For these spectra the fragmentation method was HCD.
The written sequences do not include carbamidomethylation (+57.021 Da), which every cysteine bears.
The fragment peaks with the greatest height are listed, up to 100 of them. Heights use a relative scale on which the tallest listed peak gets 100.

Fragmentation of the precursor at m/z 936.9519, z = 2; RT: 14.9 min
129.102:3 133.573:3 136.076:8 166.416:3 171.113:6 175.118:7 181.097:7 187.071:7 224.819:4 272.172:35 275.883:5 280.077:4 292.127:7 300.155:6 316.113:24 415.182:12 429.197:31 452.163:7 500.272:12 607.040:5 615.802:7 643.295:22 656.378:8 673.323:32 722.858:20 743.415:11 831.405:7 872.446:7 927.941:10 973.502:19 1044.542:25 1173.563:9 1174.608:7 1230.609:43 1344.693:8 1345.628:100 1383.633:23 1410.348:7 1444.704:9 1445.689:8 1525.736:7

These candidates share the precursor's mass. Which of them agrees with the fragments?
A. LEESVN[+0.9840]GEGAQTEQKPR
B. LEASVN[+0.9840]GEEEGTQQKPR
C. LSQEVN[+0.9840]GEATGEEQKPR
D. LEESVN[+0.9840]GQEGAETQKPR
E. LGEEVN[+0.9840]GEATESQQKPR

Answer: E, LGEEVN[+0.9840]GEATESQQKPR. Ion types: b and y; matched: 2 for A, 4 for B, 2 for C, 2 for D and 18 for E.

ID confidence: secure
Fragment ions: b2 (171.113), y1 (175.118), int GE (187.071), y2 (272.172), b3 (300.155), int GEE (316.113), int GEEV (415.182), b4 (429.197), y11++ (615.802), b6 (643.295), y5 (656.378), y12++ (673.323), y13++ (722.858), y6 (743.415), y7 (872.446), p-H2O++ (927.941), y8 (973.502), y9 (1044.542), y10 (1173.563), y11 (1230.609), y12 (1345.628), y13 (1444.704)